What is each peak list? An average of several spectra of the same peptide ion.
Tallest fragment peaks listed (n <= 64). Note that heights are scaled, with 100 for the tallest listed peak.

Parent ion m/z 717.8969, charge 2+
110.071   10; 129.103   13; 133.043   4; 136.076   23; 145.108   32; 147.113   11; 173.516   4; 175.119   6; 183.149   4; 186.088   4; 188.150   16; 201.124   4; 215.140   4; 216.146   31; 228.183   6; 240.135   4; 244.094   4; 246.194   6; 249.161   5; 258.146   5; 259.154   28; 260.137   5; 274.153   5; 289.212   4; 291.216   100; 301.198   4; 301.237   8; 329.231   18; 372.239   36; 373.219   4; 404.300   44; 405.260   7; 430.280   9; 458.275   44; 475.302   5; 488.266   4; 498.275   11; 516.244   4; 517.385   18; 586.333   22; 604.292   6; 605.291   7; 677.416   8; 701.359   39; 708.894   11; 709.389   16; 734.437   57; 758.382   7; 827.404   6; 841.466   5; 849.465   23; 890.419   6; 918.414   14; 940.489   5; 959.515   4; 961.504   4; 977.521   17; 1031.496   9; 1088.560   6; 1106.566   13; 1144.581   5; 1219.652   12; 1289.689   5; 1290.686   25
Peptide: [iTRAQ4plex]-ALEQDGC[Carbamidomethyl]LLK[iTRAQ4plex]
Match probability: 99%
Calculated monoisotopic mass: 1433.7792 Da
Annotated peaks: [(133.043, "immonium C(cam)"), (145.108, "intact tag"), (188.150, "a1"), (216.146, "b1"), (244.094, "int. QD"), (291.216, "y1"), (301.237, "a2"), (329.231, "b2"), (404.300, "y2"), (430.280, "a3"), (458.275, "b3"), (517.385, "y3"), (586.333, "b4"), (677.416, "y4"), (701.359, "b5"), (708.894, "p-H2O 2+"), (709.389, "p-NH3 2+"), (734.437, "y5"), (758.382, "b6"), (849.465, "y6"), (890.419, "a7"), (918.414, "b7"), (959.515, "y7-H2O"), (977.521, "y7"), (1031.496, "b8"), (1088.560, "y8-H2O"), (1106.566, "y8"), (1144.581, "b9"), (1219.652, "y9")]

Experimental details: organism=Plasmodium falciparum. The technique used to fragment the peptides was HCD.